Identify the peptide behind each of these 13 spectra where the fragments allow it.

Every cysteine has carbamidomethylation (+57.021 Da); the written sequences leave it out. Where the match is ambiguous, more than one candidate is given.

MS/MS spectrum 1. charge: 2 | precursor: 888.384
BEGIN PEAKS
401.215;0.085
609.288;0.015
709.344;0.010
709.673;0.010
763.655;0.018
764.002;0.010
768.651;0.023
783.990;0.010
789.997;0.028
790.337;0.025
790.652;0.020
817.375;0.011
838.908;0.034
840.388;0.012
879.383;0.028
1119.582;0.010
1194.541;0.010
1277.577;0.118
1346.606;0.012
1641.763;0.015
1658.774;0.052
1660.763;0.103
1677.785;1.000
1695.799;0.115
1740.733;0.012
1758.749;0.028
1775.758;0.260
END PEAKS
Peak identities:
  401.215 y(3)+ +PER
  1194.541 b(10)+
  1277.577 b(11)-H3PO4+
  879.383 p-H2O++
  1775.758 p+
Match: REESYLSNSQT[Phospho]PER
Estimated probability: 0.55
Other contenders: none of these (0.45)

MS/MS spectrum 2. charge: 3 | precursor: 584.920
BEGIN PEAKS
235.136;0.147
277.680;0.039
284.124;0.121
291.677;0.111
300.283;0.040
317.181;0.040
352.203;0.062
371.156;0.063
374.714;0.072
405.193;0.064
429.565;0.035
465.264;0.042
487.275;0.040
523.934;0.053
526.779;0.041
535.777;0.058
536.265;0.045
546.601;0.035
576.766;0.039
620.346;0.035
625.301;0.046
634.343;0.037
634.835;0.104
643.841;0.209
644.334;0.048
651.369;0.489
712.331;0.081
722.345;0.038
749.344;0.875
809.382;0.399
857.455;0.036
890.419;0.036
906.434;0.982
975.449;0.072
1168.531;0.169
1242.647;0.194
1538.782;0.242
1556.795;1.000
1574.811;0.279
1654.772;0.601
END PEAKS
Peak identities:
  625.301 y(5)+
  712.331 y(6)+ +S
  809.382 y(7)+ +P
  405.193 y(7)++
  906.434 y(8)+ +P
  284.124 b(4)++
  975.449 y(9)-H3PO4+
  235.136 b(4)-H3PO4++
  291.677 b(5)-H3PO4++
  749.344 b(6)-H3PO4+
Match: RRSS[Phospho]LS[Phospho]PPSSAYER
Estimated probability: 0.50
Other contenders: RRS[Phospho]SLS[Phospho]PPSSAYER (0.35)
Species: Homo sapiens

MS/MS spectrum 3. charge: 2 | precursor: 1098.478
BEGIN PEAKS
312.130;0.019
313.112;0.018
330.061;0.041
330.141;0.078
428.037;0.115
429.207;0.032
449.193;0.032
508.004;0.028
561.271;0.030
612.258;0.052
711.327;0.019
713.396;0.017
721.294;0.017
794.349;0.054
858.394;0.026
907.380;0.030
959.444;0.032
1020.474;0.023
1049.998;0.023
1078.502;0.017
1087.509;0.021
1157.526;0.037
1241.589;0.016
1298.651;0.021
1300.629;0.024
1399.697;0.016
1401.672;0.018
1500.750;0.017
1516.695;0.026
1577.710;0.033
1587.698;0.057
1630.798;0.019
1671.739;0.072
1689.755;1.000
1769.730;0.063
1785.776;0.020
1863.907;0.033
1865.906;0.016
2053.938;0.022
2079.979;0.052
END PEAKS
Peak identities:
  561.271 y(5)+
  907.380 y(7)+ +WC
  1020.474 y(8)+ +I
  1157.526 y(9)+ +H
Match: AIGS[Phospho]DTSDIVHIWCPEGMK
Estimated probability: 0.45
Other contenders: AIGSDTS[Phospho]DIVHIWCPEGMK (0.25); AIGSDT[Phospho]SDIVHIWCPEGMK (0.15)
Species: Homo sapiens

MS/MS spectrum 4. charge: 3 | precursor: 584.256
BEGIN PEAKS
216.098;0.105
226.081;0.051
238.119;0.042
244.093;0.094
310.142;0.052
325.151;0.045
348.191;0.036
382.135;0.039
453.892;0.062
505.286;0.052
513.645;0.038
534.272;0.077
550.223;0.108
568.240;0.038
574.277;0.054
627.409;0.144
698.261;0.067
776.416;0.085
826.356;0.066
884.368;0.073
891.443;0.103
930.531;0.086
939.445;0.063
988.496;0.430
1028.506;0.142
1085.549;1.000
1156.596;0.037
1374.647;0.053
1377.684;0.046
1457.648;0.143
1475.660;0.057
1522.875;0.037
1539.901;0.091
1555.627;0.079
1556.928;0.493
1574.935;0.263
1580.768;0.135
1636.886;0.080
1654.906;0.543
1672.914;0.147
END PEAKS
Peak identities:
  776.416 y(7)+
  891.443 y(8)+ +D
  988.496 y(9)+ +P
  1085.549 y(10)+ +P
  1156.596 y(11)+ +A
  244.093 b(2)+ +NE
  534.272 y(10)-H2O++
  226.081 b(2)-H2O+
  568.240 b(6)-H3PO4+
  216.098 a(2)+
  310.142 PPD internal
Match: NESS[Phospho]PAPPDSDADKLK
Estimated probability: 0.65
Other contenders: NES[Phospho]SPAPPDSDADKLK (0.25)
Species: Homo sapiens

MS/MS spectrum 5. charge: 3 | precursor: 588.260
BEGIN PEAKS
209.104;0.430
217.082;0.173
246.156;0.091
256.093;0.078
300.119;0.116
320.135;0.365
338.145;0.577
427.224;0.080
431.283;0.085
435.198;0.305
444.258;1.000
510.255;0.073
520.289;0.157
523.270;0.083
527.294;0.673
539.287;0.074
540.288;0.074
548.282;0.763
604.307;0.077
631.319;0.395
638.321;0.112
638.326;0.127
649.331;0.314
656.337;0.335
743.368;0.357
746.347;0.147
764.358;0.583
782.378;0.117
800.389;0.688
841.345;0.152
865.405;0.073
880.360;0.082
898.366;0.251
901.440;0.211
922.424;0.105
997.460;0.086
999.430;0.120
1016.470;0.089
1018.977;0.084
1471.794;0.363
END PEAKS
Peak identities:
  246.156 y(2)+ +AR
  444.258 y(4)+ +PT
  841.345 y(7)+ +SET[Phospho]
  898.366 y(8)+ +G
  209.104 b(2)+ +HA
  338.145 b(3)+ +E
  435.198 b(4)+ +P
  548.282 b(5)+ +L
  649.331 b(6)+ +T
  764.358 b(7)+ +D
  865.405 b(8)+ +T
  922.424 b(9)+ +G
  527.294 y(5)-H3PO4+
  656.337 y(6)-H3PO4+
  743.368 y(7)-H3PO4+
  800.389 y(8)-H3PO4+
  880.360 y(8)-H2O+
  901.440 y(9)-H3PO4+
  1016.470 y(10)-H3PO4+
  320.135 b(3)-H2O+
  631.319 b(6)-H2O+
  746.347 b(7)-H2O+
  520.289 a(5)+
  217.082 TD internal
Match: HAEPLTDTGSET[Phospho]PTAR
Estimated probability: 0.98
Mods: phosphorylation on T12
Calculated monoisotopic mass: 1761.7571 Da
Species: Homo sapiens

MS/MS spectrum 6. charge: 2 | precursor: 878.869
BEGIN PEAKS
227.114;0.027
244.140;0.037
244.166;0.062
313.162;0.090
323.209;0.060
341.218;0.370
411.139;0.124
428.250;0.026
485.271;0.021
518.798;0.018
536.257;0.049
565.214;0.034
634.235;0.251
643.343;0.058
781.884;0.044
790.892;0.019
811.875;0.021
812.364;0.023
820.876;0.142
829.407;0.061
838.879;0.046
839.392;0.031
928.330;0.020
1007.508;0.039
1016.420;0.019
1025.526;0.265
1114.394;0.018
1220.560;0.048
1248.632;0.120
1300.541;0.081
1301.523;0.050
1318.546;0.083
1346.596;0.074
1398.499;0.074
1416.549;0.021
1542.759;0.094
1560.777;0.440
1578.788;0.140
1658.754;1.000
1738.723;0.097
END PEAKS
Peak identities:
  244.166 y(2)+ +PK
  341.218 y(3)+ +P
  428.250 y(4)+ +S
  485.271 y(5)+ +G
  643.343 y(7)+ +GT
  829.407 y(9)+ +GE
  1025.526 y(11)+ +PV
  1346.596 y(14)+ +PGS[Phospho]
  244.140 b(2)+ +SR
  411.139 b(3)+ +S[Phospho]
  565.214 b(5)+ +PG
  928.330 b(8)+ +S[Phospho]PV
  1114.394 b(10)+ +GE
  323.209 y(3)-H2O+
  1007.508 y(11)-H2O+
  1248.632 y(14)-H3PO4+
  227.114 b(2)-NH3+
  313.162 b(3)-H3PO4+
  634.235 b(6)-H3PO4+
  1016.420 b(10)-H3PO4+
  1318.546 b(14)-H3PO4+
  1398.499 b(14)-H2O+
Match: SRS[Phospho]PGS[Phospho]PVGEGTGSPPK
Estimated probability: 0.99
Mods: phosphorylation on S3 and phosphorylation on S6
Calculated monoisotopic mass: 1755.7230 Da
Species: Homo sapiens

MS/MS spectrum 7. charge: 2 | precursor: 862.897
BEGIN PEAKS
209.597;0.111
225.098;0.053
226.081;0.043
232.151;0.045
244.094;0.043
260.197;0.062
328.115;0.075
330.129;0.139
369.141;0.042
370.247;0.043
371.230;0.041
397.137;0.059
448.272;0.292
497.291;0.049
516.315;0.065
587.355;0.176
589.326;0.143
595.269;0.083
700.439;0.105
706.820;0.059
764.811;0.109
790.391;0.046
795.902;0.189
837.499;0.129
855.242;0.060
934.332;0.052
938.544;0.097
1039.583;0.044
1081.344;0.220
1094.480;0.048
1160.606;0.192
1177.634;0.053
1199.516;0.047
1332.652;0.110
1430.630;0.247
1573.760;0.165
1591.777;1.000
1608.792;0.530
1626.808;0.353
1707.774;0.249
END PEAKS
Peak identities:
  260.197 y(2)+ +LK
  516.315 y(4)+ +QQ
  587.355 y(5)+ +A
  700.439 y(6)+ +L
  837.499 y(7)+ +H
  938.544 y(8)+ +T
  1039.583 y(9)+ +T
  244.094 b(2)+ +QD
  370.247 y(3)-H2O+
  371.230 y(3)-NH3+
  226.081 b(2)-H2O+
  328.115 b(3)-NH3+
Match: QDTSSS[Phospho]TTHLAQQLK
Estimated probability: 0.40
Other contenders: QDTS[Phospho]SSTTHLAQQLK (0.30); QDTSS[Phospho]STTHLAQQLK (0.20)
Species: Homo sapiens

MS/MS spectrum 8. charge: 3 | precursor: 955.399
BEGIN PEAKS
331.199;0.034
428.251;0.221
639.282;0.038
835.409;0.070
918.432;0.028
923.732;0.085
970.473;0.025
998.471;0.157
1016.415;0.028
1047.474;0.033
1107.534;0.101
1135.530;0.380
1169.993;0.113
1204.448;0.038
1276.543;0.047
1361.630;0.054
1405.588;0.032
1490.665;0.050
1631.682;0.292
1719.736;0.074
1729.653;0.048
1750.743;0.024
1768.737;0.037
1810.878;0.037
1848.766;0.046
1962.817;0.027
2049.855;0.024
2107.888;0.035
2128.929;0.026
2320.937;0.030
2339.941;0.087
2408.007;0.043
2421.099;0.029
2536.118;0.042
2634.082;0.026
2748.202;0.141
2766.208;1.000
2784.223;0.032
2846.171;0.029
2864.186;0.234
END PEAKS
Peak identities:
  331.199 y(3)+ +PSK
  428.251 y(4)+ +P
  1016.415 y(10)+
  1729.653 y(17)+
  2634.082 y(24)+
  639.282 b(5)+
  835.409 b(7)+ +PV
  998.471 b(8)+ +Y
  1135.530 b(9)+ +H
  1361.630 b(11)+ +PE
  1490.665 b(12)+ +E
  1719.736 b(15)+ +GGD
  1848.766 b(16)+ +E
  1962.817 b(18)+ +GG
  2049.855 b(19)+ +S
  918.432 y(10)-H3PO4+
  1047.474 y(11)-H3PO4+
  1276.543 y(14)-H3PO4+
  1405.588 y(15)-H3PO4+
  1631.682 y(17)-H3PO4+
  1768.737 y(18)-H3PO4+
  2421.099 y(23)-H3PO4+
  2536.118 y(24)-H3PO4+
  1169.993 b(22)-H3PO4++
  970.473 a(8)+
  1107.534 a(9)+
  2864.186 p+
Match: TEDRHPVYHPEEGGDEGGSGYS[Phospho]PPSK
Estimated probability: 0.90
Other contenders: TEDRHPVYHPEEGGDEGGS[Phospho]GYSPPSK (0.05)
Mods: phosphorylation on S22
Calculated monoisotopic mass: 2863.1723 Da
Species: Homo sapiens

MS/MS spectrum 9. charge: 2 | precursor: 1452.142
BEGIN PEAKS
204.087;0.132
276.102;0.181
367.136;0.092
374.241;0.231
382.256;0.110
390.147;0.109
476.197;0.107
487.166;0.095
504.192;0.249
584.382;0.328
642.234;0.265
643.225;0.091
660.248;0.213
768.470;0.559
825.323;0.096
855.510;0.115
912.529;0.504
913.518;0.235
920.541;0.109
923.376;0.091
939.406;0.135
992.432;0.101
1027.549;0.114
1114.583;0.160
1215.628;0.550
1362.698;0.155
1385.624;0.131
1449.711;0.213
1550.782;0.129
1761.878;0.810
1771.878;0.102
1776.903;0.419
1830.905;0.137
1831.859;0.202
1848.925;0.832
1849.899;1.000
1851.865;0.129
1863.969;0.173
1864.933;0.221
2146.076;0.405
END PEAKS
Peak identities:
  374.241 y(4)+
  584.382 y(6)+ +PL
  768.470 y(8)+ +PS
  855.510 y(9)+ +S
  912.529 y(10)+ +G
  1027.549 y(11)+ +D
  1114.583 y(12)+ +S
  1215.628 y(13)+ +T
  1362.698 y(14)+ +F
  1449.711 y(15)+ +S
  1550.782 y(16)+ +T
  1761.878 y(18)+ +PN
  1848.925 y(19)+ +S
  2146.076 y(22)+ +PSI
  276.102 b(2)+ +M[Oxidation]Q
  390.147 b(3)+ +N
  504.192 b(4)+ +N
  1830.905 y(19)-H2O+
  1831.859 y(19)-NH3+
  487.166 b(4)-NH3+
  660.248 b(6)-H3PO4+
  476.197 a(4)+
Match: M[Oxidation]QNNSS[Phospho]PSISPNTSFTSDGSPSPLGGIK
Estimated probability: 0.80
Other contenders: M[Oxidation]QNNS[Phospho]SPSISPNTSFTSDGSPSPLGGIK (0.20)
Species: Homo sapiens

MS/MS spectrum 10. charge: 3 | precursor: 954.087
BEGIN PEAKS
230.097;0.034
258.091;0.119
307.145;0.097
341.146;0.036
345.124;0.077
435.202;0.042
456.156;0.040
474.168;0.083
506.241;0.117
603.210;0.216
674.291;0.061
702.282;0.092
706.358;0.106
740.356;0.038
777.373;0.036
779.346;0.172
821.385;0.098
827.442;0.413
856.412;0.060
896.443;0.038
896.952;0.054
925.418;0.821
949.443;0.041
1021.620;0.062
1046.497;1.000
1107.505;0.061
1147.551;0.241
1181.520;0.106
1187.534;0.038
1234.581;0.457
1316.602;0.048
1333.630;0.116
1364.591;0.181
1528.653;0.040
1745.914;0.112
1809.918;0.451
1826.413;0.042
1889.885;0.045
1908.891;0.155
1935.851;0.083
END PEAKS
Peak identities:
  307.145 y(2)+ +CK
  435.202 y(3)+ +Q
  506.241 y(4)+ +A
  706.358 y(6)+ +SL
  821.385 y(7)+ +D
  949.443 y(8)+ +Q
  1046.497 y(9)+ +P
  1147.551 y(10)+ +T
  1234.581 y(11)+ +S
  1935.851 y(17)+
  925.418 b(8)+
  779.346 b(7)-H2O+
  827.442 b(8)-H3PO4+
  230.097 PC-CO internal
  258.091 PC internal
  341.146 PQD internal
  345.124 PCS internal
  474.168 PCSE internal
  603.210 PCSEE internal
  702.282 PCSEEV internal
Match: RISSS[Phospho]SVQPCSEEVSTPQDSLAQCK
Estimated probability: 0.30
Other contenders: RISS[Phospho]SSVQPCSEEVSTPQDSLAQCK (0.25); RIS[Phospho]SSSVQPCSEEVSTPQDSLAQCK (0.20); RISSSS[Phospho]VQPCSEEVSTPQDSLAQCK (0.15)
Species: Homo sapiens

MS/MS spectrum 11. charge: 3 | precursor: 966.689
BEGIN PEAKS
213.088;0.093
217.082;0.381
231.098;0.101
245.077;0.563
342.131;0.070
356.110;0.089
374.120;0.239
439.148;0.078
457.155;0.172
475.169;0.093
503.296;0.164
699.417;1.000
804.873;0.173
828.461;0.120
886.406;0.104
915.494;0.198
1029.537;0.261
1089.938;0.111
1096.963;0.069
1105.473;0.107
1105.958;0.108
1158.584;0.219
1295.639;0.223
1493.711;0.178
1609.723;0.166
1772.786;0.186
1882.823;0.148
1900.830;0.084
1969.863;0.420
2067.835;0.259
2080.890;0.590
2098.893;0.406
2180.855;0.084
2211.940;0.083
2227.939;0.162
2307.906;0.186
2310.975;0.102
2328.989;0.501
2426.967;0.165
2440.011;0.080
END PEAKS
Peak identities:
  503.296 y(4)+
  699.417 y(6)+ +PV
  828.461 y(7)+ +E
  915.494 y(8)+ +S
  1029.537 y(9)+ +N
  1158.584 y(10)+ +E
  1295.639 y(11)+ +H
  245.077 b(2)+ +DE
  374.120 b(3)+ +E
  475.169 b(4)+ +T
  1493.711 y(13)-H3PO4+
  804.873 y(14)-H3PO4++
  886.406 y(15)-H3PO4++
  1900.830 y(16)-H3PO4+
  2067.835 y(17)-H3PO4+
  2426.967 y(20)-H3PO4+
  356.110 b(3)-H2O+
  457.155 b(4)-H2O+
  217.082 a(2)+
  213.088 ET-H2O internal
  231.098 ET internal
Match: DEETEES[Phospho]EYDS[Phospho]EHENSEPVTNIR
Estimated probability: 0.95
Mods: phosphorylation on S7 and phosphorylation on S11
Calculated monoisotopic mass: 2897.0437 Da
Species: Homo sapiens

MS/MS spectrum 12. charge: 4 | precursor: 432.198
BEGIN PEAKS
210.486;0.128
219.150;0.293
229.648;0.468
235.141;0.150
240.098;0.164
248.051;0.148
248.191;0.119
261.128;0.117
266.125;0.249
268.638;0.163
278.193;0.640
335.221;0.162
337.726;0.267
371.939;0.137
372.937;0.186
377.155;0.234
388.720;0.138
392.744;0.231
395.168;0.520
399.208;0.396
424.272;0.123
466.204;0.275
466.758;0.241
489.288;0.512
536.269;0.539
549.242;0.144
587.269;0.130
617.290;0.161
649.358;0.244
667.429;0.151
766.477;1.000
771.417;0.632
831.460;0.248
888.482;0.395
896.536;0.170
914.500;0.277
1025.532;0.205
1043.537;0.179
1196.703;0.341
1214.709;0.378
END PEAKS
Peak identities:
  399.208 y(3)+ +SHR
  536.269 y(4)+ +H
  268.638 y(4)++
  649.358 y(5)+ +L
  266.125 b(2)+ +HQ
  395.168 b(3)+ +E
  466.204 b(4)+ +A
  831.460 y(7)-H3PO4+
  466.758 y(8)-H3PO4++
  377.155 b(3)-H2O+
  549.242 b(5)-H2O+
Match: HQEATETS[Phospho]LLHSHR
Estimated probability: 0.80
Other contenders: HQEATET[Phospho]SLLHSHR (0.20)
Species: Homo sapiens

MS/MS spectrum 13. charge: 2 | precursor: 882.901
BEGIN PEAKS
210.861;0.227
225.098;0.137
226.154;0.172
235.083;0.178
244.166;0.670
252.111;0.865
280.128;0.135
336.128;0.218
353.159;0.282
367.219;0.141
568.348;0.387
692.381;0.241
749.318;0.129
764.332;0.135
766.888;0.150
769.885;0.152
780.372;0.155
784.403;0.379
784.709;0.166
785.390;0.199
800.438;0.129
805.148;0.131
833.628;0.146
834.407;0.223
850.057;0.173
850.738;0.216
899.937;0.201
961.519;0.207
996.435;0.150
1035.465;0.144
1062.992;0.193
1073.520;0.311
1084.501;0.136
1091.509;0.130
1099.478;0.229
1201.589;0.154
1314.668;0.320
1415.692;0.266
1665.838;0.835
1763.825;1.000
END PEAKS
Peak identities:
  244.166 y(2)+ +PK
  568.348 y(5)+ +PNL
  252.111 b(2)+ +NH
  353.159 b(3)+ +T
  780.372 b(7)+
  800.438 y(7)-H3PO4+
  1201.589 y(11)-H3PO4+
  1314.668 y(12)-H3PO4+
  235.083 b(2)-NH3+
  1099.478 b(10)-H3PO4+
Match: NHTLQADSYS[Phospho]PNLPK
Estimated probability: 0.90
Other contenders: NHTLQADS[Phospho]YSPNLPK (0.05)
Mods: phosphorylation on S10
Calculated monoisotopic mass: 1763.7880 Da
Species: Homo sapiens

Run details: The origin of the sample is Homo sapiens. Enzyme used for proteolysis: trypsin. Analysis was carried out on Q Exactive HF-X. Fragment peaks have been charge-reduced to 1+ wherever their charge could be determined.